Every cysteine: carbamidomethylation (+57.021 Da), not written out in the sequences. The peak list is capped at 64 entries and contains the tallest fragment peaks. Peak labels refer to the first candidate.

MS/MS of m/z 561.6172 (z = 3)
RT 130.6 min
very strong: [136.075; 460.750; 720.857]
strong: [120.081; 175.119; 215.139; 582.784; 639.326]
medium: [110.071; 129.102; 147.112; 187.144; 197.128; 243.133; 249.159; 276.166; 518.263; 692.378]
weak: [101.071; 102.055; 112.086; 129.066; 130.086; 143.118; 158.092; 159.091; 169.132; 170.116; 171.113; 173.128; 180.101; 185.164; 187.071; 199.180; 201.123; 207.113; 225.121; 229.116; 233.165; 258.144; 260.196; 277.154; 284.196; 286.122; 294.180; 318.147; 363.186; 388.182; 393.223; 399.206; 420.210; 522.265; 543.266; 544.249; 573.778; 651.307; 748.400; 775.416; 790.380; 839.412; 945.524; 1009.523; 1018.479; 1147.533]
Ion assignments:
- 175.12: y1
- 393.22: y3
- 522.27: y4
- 651.31: y5
- 460.75: y7^2
- 518.26: y8^2
- 582.78: y9^2
- 639.33: y10^2
- 720.86: y11^2
- 243.13: b2
- 158.09: y1-NH3
- 790.38: y6-NH3
- 1147.53: y9-NH3
- 573.78: y9-H2O^2
- 225.12: b2-H2O
- 388.18: b3-H2O
- 102.06: a1
- 215.14: a2
- 201.12: DL-CO internal
- 229.12: DL internal
- 249.16: IY-CO internal
- 277.15: IY internal
- 112.09: Imm-R-NH3
- 120.08: Imm-F
- 136.08: Imm-Y
Leading candidate: EIYIEDLREEFAR (0.99)
PTMs: none
Chemical formula: C75H115N19O25
Backbone bonds with an ion: 9 of 12
Likely co-fragmented peptide: IGIM(+15.99)PGMIFK/2 at m/z 561.81, with y1 147.11, b2 171.11, b3 284.20, y2 294.18, y6 692.38, y7 839.41, y9 1009.52

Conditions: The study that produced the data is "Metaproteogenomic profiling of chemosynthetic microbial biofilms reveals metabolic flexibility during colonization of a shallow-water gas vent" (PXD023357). Recorded for this sample: organism: microbial mat metagenome (Epsilon- and Gammaproteobacteria); material: filamentous microbial biofilm; setting: shallow-water marine gas vent, about 3 m depth; extract: total protein, Laemmli buffer and urea, in-gel trypsin digest; method: label-free nanoLC-MS/MS, C18, Q Exactive HF, data-dependent acquisition. The protease used was trypsin.